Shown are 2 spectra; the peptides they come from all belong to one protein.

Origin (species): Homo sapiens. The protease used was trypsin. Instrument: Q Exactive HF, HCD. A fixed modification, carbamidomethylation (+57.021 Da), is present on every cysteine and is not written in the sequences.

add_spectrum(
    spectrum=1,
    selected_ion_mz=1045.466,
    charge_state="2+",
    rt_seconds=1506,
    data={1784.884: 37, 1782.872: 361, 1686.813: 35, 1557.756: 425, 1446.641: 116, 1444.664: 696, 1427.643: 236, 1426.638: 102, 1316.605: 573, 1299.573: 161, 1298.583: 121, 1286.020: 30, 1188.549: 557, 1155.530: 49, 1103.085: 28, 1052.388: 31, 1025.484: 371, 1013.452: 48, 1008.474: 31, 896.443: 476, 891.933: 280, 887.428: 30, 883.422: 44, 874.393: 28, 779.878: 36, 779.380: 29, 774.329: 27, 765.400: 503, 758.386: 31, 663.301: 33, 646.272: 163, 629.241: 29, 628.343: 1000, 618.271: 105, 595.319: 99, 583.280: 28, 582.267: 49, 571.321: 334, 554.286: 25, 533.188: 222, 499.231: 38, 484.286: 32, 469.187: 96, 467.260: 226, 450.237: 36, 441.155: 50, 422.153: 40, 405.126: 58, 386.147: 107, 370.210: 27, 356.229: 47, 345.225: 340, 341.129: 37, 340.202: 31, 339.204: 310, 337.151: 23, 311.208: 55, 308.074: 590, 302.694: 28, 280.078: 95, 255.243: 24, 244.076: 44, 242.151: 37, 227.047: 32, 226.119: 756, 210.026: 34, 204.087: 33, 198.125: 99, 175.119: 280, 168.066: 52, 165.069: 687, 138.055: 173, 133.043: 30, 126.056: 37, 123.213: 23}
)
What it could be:
#1 M[+15.9949]CPQLQQYEMHGPEGLR (firm, 99%)
Peak identities:
- 175.119: y1
- 345.225: y3
- 571.321: y5
- 628.343: y6
- 765.400: y7
- 896.443: y8
- 1025.484: y9
- 1188.549: y10
- 1316.605: y11
- 1444.664: y12
- 1557.756: y13
- 779.380: y13(2+)
- 1782.872: y15
- 891.933: y15(2+)
- 308.074: b2
- 405.126: b3
- 533.188: b4
- 646.272: b5
- 774.329: b6
- 1299.573: y11-17
- 1427.643: y12-17
- 883.422: y15-17(2+)
- 244.076: b2-64
- 341.129: b3-64
- 469.187: b4-64
- 629.241: b5-17
- 280.078: a2
- 618.271: a5
- 198.125: internal-PQ-28
- 226.119: internal-PQ
- 242.151: internal-QL
- 339.204: internal-PQL
- 370.210: internal-QLQ
- 386.147: internal-CPQ
- 467.260: internal-PQLQ
- 499.231: internal-CPQL
- 595.319: internal-PQLQQ
- 758.386: internal-PQLQQY
- 133.043: Imm-C(cam)
- 779.878: y13(2+)+i

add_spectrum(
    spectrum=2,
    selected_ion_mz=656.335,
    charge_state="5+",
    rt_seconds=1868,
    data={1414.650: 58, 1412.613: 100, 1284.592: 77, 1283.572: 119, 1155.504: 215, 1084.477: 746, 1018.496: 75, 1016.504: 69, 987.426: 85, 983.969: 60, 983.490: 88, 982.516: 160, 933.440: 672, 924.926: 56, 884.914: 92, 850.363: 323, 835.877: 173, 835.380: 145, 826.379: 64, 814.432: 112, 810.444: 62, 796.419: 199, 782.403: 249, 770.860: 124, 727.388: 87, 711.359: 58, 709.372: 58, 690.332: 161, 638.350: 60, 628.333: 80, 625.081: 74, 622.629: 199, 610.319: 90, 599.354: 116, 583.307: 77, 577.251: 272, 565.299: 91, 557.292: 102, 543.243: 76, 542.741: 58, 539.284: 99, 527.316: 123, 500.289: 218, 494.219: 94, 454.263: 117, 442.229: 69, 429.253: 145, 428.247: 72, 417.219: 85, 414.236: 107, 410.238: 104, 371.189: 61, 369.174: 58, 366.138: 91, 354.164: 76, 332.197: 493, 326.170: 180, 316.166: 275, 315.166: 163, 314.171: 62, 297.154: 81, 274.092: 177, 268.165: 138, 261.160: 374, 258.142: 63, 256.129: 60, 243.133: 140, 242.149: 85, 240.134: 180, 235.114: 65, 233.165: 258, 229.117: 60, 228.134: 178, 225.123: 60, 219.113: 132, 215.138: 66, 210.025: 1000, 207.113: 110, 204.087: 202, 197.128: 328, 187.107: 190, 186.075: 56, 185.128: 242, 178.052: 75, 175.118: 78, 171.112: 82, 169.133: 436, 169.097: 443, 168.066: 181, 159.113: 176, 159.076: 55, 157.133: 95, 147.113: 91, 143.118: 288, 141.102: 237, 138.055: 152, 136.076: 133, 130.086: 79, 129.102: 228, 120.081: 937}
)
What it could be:
#1 VSVQLEASPAFLAVPVEKEQAPHCICANGR (firm, 99%)
Peak identities:
- 175.118: y1
- 417.219: y4
- 577.251: y5
- 690.332: y6
- 850.363: y7
- 987.426: y8
- 494.219: y8(2+)
- 1084.477: y9
- 542.741: y9(2+)
- 1155.504: y10
- 1283.572: y11
- 1412.613: y12
- 770.860: y13(2+)
- 835.380: y14(2+)
- 884.914: y15(2+)
- 933.440: y16(2+)
- 622.629: y16(3+)
- 1018.496: y18(2+)
- 187.107: b2
- 414.236: b4
- 527.316: b5
- 727.388: b7
- 814.432: b8
- 982.516: b10
- 826.379: y14-18(2+)
- 924.926: y16-17(2+)
- 169.097: b2-18
- 268.165: b3-18
- 638.350: b6-18
- 796.419: b8-18
- 159.113: a2
- 256.129: internal-ASP
- 297.154: internal-QAP
- 314.171: internal-LEA
- 315.166: internal-SVQ
- 316.166: internal-PAF
- 326.170: internal-PVE
- 332.197: internal-AFL
- 371.189: internal-QLE
- 428.247: internal-SVQL
- 442.229: internal-QLEA
- 454.263: internal-PVEK
- 500.289: internal-PAFLA
- 583.307: internal-PVEKE
- 599.354: internal-PAFLAV
- 120.081: Imm-F
- 543.243: y9(2+)+i
- 835.877: y14(2+)+i

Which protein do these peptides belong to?
Alpha-2-macroglobulin (A2M, P01023).

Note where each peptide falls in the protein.
MCPQLQQYEMHGPEGLR (688-704), VSVQLEASPAFLAVPVEKEQAPHCICANGR (824-853).

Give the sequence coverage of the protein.
Of the 1474 residues in the protein, the peptides cover 47, or 3%.